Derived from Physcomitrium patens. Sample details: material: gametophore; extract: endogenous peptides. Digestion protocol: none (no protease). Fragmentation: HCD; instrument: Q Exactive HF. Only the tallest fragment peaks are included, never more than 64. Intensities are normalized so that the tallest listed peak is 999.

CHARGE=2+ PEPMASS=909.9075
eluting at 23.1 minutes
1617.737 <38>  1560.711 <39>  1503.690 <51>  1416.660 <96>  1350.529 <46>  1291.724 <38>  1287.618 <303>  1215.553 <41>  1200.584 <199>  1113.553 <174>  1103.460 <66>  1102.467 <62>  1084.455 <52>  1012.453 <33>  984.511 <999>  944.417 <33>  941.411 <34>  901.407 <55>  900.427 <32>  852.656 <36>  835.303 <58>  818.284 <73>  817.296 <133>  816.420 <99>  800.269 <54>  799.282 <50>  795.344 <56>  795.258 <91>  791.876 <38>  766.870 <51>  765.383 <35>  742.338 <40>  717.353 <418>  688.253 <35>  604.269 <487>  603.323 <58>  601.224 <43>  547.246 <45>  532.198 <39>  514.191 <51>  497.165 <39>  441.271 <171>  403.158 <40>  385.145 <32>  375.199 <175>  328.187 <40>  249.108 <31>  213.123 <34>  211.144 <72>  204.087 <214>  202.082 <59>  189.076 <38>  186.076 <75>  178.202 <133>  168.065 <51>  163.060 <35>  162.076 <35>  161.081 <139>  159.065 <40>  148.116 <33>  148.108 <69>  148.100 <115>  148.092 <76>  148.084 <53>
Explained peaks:
y3: 375.199
y5: 547.246
y6: 604.269
y7: 717.353
y8: 816.420
y10: 984.511
y11: 1113.553
y12: 1200.584
y13: 1287.618
y14: 1416.660
y15: 1503.690
y16: 1560.711
y17: 1617.737
b2: 202.082
b5: 403.158
b6: 532.198
b9: 835.303
b12: 1102.467
b13: 1215.553
b5-H2O: 385.145
b6-H2O: 514.191
b7-H2O: 601.224
b8-H2O: 688.253
b9-H2O: 817.296
b9-NH3: 818.284
b12-H2O: 1084.455
b12 iso1: 1103.460
Matches:
- NSGGSESSEPAVIGGDARE: confident, 99%
Molecular formula: C71H115N23O33
Theoretical neutral mass: 1817.8028 Da
Mass error: -1.3 ppm
Backbone bonds with an ion: 13 of 18
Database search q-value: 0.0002
Taxon: Physcomitrium patens
Order taken from the database: N1-S2, P10-A11, G15-D16, A17-E19